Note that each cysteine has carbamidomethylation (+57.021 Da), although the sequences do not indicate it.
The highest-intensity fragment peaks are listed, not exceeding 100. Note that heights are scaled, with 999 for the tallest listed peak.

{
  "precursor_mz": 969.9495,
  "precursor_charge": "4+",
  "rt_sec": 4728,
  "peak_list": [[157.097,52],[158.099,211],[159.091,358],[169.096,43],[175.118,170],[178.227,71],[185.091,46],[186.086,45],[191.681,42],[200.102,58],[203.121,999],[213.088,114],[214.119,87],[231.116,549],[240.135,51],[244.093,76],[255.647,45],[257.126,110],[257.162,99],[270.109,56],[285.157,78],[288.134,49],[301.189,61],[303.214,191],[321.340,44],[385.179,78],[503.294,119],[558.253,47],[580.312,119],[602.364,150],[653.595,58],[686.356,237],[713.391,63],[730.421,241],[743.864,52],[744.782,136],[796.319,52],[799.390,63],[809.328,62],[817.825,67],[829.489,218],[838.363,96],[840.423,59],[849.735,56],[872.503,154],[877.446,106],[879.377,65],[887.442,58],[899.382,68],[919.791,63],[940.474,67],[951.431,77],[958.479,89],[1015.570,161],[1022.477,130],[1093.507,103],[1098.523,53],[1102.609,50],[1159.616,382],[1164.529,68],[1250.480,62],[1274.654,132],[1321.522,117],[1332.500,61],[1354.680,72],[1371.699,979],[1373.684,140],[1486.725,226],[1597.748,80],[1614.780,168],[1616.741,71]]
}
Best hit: MVVGGAQAGDSGTYHCTAAEWIQDPDGSWVQVAEKR
P(correct): 90%
PTMs: only the fixed ones | Molecular formula: C166H250N48O56S2 | Calculated monoisotopic mass: 3875.7632 Da | Mass error: +1.5 ppm | Share of listed intensity explained: 69% | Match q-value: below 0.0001 | Protein: Immunoglobulin superfamily member 8 (Igsf8, Q8R366) | Observed mass: 3875.769 Da
Annotation: y1 at 175.118; y2 at 303.214; y4 at 503.294; y5 at 602.364; y6 at 730.421; y7 at 829.489; y8 at 1015.570; y9 at 1102.609; y10 at 1159.616; y10++ at 580.312; y11 at 1274.654; y12 at 1371.699; y12++ at 686.356; y13 at 1486.725; y13++ at 743.864; y14 at 1614.780; b2 at 231.116; y6-NH3 at 713.391; y12-NH3 at 1354.680; y14-NH3 at 1597.748; y14-NH3++ at 799.390; a2 at 203.121; internal VG at 157.097; internal DP-CO at 185.091; internal GGA at 186.086; internal AQ at 200.102; internal DP at 213.088; internal VGG at 214.119; internal QD at 244.093; internal GAQ at 257.126; internal PDG at 270.109; internal VGGA at 285.157; immonium W at 159.091

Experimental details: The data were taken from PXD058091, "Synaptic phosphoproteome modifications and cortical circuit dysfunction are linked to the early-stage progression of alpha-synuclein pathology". Biological source: Mus musculus. Cleaved with trypsin. Spectra were acquired by HCD fragmentation; the instrument was Orbitrap Fusion Lumos.